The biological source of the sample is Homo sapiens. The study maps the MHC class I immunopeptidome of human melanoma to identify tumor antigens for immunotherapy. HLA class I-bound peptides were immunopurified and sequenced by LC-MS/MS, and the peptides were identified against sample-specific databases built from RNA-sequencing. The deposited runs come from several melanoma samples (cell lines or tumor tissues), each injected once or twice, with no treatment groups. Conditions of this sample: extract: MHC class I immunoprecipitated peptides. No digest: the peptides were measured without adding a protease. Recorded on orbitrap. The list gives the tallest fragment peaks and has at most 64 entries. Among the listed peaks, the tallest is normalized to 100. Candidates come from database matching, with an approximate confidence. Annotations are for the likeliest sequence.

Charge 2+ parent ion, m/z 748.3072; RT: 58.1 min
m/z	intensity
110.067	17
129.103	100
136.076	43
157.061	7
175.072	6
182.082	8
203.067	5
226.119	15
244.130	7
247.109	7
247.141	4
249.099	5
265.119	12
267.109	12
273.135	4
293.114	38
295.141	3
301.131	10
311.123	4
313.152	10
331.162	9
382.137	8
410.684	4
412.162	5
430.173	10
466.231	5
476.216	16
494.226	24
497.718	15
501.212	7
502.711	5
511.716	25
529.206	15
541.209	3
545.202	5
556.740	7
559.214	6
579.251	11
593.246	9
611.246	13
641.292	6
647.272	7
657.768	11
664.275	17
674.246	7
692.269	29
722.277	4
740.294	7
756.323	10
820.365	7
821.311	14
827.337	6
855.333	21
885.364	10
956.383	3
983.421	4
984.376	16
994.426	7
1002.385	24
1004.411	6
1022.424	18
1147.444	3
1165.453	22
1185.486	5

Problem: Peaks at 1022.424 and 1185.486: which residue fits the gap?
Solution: The gap comes to 163.062. The residue that fits is tyrosine (Y), residue mass 163.063.

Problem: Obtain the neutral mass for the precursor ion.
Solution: The calculation (m/z − 1.00728) × 2 returns 1494.600 Da.

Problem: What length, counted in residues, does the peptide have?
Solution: The peptide is 11 residues long.

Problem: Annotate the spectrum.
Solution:
m/z 136.08: immonium Y
m/z 175.07: a2
m/z 182.08: y1
m/z 203.07: b2
m/z 244.13: int(DK)
m/z 249.10: int(EH-H2O)
m/z 267.11: int(EH)
m/z 273.14: int(HY-CO)
m/z 293.11: y2-H2O
m/z 301.13: int(HY)
m/z 311.12: y2
m/z 313.15: b3-H2O
m/z 331.16: b3
m/z 382.14: int(DEH)
m/z 412.16: int(EHY-H2O)
m/z 430.17: int(EHY)
m/z 466.23: a4
m/z 476.22: b4-H2O
m/z 494.23: b4
m/z 502.71: b8-H2O^2+
m/z 511.72: b8^2+
m/z 529.21: int(FDEH)
m/z 545.20: int(DEHY)
m/z 559.21: int(EHYE)
m/z 593.25: b9^2+
m/z 611.25: y4
m/z 641.29: b5
m/z 647.27: y9^2+
m/z 657.77: b10^2+
m/z 722.28: y5-H2O
m/z 740.29: y5
m/z 756.32: b6
m/z 885.36: b7
m/z 984.38: y7-H2O
m/z 994.43: a8
m/z 1002.39: y7
m/z 1004.41: b8-H2O
m/z 1022.42: b8
m/z 1147.44: y8-H2O
m/z 1165.45: y8
m/z 1185.49: b9

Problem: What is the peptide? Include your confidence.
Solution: SDKYFDEHYEY, 0.99

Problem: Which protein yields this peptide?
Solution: Cyclin-dependent kinases regulatory subunit 2 (CKS2, P33552), residues 9 to 19.

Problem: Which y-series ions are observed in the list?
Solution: y1, y2, y4, y5, y7, y8 and y9.

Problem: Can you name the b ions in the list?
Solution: b2, b3, b4, b5, b6, b7, b8, b9 and b10.